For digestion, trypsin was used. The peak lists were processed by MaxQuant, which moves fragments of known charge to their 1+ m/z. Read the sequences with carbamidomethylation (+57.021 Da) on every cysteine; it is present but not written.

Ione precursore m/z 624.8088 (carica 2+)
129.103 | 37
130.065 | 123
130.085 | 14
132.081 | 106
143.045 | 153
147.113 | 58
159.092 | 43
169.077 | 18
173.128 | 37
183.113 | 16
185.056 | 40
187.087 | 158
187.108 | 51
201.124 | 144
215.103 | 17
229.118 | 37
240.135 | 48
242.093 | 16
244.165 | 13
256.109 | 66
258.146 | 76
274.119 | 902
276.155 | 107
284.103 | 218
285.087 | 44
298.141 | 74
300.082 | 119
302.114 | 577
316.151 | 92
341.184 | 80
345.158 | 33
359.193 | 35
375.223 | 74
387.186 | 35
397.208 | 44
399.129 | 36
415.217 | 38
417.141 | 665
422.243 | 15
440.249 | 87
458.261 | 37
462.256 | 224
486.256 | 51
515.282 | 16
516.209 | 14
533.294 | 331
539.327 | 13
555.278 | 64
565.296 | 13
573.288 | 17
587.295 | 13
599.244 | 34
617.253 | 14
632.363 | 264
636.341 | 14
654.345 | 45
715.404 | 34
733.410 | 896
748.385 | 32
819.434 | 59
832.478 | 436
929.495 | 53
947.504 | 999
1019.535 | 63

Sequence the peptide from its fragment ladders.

The uncharged mass of the precursor at m/z 624.8088 (2+) is 1247.603 Da.

The y series is read from the C-terminus and starts from water plus a proton (19.018):
y1 147.113: +128.095 = K
y2 276.155: +129.042 = E
y3 375.223: +99.068 = V
y4 462.256: +87.033 = S
y5 533.294: +71.038 = A
y6 632.363: +99.069 = V
y7 733.410: +101.047 = T
y8 832.478: +99.068 = V
y9 947.504: +115.026 = D
From the end of the y ladder to the whole peptide (MH+): 301.11 = a mass that would fit D + W

Series: b; read from: N-terminus; start: a proton (1.007):
b2 302.114: +301.107 = a mass that would fit D + W
b3 417.141: +115.027 = D
b4 516.209: +99.068 = V
b5 617.253: +101.044 = T

Combined: <301.107>DVTVASVEK. These steps give only the mass of each gap.

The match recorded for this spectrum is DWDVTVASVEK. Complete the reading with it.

DW accounts for the 301.107 gap (calc. 301.106).
Its calculated mass is 1247.603 Da, and the precursor gives 1247.603.

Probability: 0.99
Matched peaks:
y1-H2O	129.10
y1-NH3	130.09
y1	147.11
imm W	159.09
int(VT-CO)	173.13
int(VT-H2O)	183.11
int(SV)	187.11
int(VT)	201.12
int(DV)	215.10
int(VE)	229.12
y2-H2O	258.15
a2	274.12
y2	276.16
b2-H2O	284.10
int(DVT-H2O)	298.14
b2	302.11
int(DVT)	316.15
int(TVAS)	359.19
y3	375.22
int(ASVE)	387.19
b3-H2O	399.13
int(DVTV)	415.22
b3	417.14
y4	462.26
y5-H2O	515.28
b4	516.21
y5	533.29
b5-H2O	599.24
b5	617.25
y6	632.36
y7-H2O	715.40
y7	733.41
y8	832.48
y9-H2O	929.50
y9	947.50